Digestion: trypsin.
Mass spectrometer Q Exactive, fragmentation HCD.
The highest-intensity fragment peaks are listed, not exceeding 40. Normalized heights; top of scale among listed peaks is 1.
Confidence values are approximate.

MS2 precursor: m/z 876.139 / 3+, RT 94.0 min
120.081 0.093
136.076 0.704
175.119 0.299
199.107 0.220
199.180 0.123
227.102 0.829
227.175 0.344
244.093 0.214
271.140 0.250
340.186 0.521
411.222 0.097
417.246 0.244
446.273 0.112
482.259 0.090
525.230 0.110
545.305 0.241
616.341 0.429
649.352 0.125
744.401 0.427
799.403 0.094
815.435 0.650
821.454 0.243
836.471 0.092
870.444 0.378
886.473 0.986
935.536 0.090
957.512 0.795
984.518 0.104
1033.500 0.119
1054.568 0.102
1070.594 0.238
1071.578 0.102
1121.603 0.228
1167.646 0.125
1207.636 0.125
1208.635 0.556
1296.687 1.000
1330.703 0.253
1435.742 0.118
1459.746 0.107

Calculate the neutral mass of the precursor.
(m/z − 1.00728) × 3 = 2625.395 Da.

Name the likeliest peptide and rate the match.
LIAPLVTEMGAAYPELAAAQAQIER
Reliability: almost certain, 99%

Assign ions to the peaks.
* 136.076 = Imm-Y
* 175.119 = y1
* 199.107 = internal PE-CO
* 199.180 = a2
* 227.102 = internal PE
* 227.175 = b2
* 271.140 = internal AAQ
* 340.186 = internal PEL
* 411.222 = internal PELA
* 417.246 = y3
* 482.259 = internal PELAA
* 545.305 = y4
* 616.341 = y5
* 744.401 = y6
* 815.435 = y7
* 886.473 = y8
* 957.512 = y9
* 1070.594 = y10
* 1167.646 = b12
* 1296.687 = y12
* 1330.703 = b13
* 1459.746 = y13

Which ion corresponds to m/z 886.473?
What appears at m/z 886.473 is y8, namely the last 8 residues (AAQAQIER), charge 1+.

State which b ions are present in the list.
b2, b12 and b13.

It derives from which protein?
Alanine--tRNA ligase (alaS, A0A2K8UFT4), residues 324 to 348.